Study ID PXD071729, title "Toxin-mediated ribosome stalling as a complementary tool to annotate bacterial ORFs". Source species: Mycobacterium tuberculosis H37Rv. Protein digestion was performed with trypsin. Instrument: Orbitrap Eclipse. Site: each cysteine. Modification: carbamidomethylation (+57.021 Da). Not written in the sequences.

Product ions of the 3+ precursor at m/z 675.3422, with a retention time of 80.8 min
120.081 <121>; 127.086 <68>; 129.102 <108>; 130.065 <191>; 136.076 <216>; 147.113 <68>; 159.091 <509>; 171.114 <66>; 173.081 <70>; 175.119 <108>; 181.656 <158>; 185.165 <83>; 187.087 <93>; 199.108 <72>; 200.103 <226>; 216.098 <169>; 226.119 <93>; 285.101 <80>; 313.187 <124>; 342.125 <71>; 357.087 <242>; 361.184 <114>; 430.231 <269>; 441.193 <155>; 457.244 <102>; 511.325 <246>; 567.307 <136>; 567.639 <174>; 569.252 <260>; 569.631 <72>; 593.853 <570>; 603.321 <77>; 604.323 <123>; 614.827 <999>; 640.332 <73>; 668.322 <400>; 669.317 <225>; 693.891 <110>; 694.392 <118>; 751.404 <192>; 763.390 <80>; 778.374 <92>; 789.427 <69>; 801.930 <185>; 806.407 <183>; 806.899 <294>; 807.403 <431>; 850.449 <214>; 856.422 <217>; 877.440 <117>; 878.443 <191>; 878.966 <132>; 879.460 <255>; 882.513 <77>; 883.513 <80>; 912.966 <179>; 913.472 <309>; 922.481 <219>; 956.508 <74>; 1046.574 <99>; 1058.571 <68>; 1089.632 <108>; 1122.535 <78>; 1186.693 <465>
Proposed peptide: AQLVGPDDPRPW[+3.9949]LVDGER - 35%
Fragment assignments: 159.091 -> imm W, 175.119 -> y1, 200.103 -> b2, 313.187 -> b3, 361.184 -> y3, 614.827 -> y10(2+), 778.374 -> y13(2+), 806.899 -> y14(2+), 807.403 -> y14(2+) isotope, 856.422 -> y15(2+), 878.443 -> y7, 912.966 -> y16(2+), 913.472 -> y16(2+) isotope